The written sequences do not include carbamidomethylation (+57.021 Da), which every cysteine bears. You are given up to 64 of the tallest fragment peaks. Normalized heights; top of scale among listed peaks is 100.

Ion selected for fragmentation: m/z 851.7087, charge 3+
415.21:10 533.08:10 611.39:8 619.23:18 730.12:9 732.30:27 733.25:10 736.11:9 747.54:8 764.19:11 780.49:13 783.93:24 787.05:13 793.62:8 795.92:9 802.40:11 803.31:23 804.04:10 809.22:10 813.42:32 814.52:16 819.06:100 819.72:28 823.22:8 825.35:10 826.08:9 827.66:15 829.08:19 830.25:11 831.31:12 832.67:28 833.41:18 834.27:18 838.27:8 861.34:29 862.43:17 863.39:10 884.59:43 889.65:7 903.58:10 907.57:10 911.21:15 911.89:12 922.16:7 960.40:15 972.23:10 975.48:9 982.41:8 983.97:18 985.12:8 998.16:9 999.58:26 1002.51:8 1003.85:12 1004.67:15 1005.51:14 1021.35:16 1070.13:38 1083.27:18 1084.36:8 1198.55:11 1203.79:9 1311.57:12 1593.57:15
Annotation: y5 at 619.23 | y6 at 732.30 | y7 at 861.34 | y8 at 960.40 | y15 2+ at 907.57 | y17 2+ at 1021.35 | y18 2+ at 1070.13 | b4 at 415.21 | b6 at 611.39 | b11 at 1198.55 | b12 at 1311.57 | b14 at 1593.57 | b16 2+ at 911.21 | b10 or b19 2+ at 1083.27 | precursor-H3PO4 3+ at 819.06 | y6 13C at 733.25
ID: DGELPVEDDIDLS(+79.97)DVELDDLEK
Assignment confidence: 0.99
PTMs: phosphorylation on S13 | Precursor error: +3.9 ppm | Intensity explained: 35% | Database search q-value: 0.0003 | Protein: Protein disulfide-isomerase A6 (Pdia6, Q922R8) | Taxon: Mus musculus | Neutral mass: 2552.104 Da | Order taken from the database: D1-L4, D8-D11, S13-D14, D18-K22

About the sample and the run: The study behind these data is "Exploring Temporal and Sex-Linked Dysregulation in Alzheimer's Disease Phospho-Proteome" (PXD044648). Derived from Mus musculus. Sample details: material: hippocampus; time: 9 months of age; extract: TiO2-enriched phosphopeptides. Enzymatic digestion was performed using trypsin. The mass spectrometer used was LTQ Orbitrap Elite, with CID as the fragmentation method. Fragment tolerance: 0.5 m/z.